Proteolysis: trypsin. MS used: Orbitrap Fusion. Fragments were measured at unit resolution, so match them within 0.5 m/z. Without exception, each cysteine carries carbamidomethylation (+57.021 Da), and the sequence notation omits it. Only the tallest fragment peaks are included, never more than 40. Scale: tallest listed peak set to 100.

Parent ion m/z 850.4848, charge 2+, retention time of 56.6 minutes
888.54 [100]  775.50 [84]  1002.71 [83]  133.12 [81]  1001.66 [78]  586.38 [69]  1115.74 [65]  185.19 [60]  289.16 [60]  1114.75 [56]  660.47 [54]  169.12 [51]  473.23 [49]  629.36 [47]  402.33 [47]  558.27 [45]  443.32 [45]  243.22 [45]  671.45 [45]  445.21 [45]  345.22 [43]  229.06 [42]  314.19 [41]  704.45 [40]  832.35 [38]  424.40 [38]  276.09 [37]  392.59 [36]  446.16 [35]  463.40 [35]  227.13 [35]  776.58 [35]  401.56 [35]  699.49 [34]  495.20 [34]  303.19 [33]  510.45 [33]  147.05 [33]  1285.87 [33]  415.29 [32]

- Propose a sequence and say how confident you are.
  IACAGLLLISEIDALK
Estimated confidence: 99%

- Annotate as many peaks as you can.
  147.05 y_1, 185.19 b_2, 345.22 b_3, 473.23 b_5, 586.38 b_6, 671.45 a_7 or y_6-NH3, 699.49 b_7, 775.50 y_7, 776.58 y_7 isotope, 888.54 y_8, 1001.66 y_9, 1114.75 y_10

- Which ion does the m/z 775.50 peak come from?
  m/z 775.50 is labelled y_7, which refers to the last 7 residues (SEIDALK), charge 1+.

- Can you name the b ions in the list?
  b2, b3, b5, b6 and b7.

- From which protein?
  Phosphoglycerate kinase (pgk, P57525), residues 161 to 176.

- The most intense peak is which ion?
  The peak at m/z 888.54 is the ion y_8, which here means the last 8 residues (ISEIDALK), charge 1+.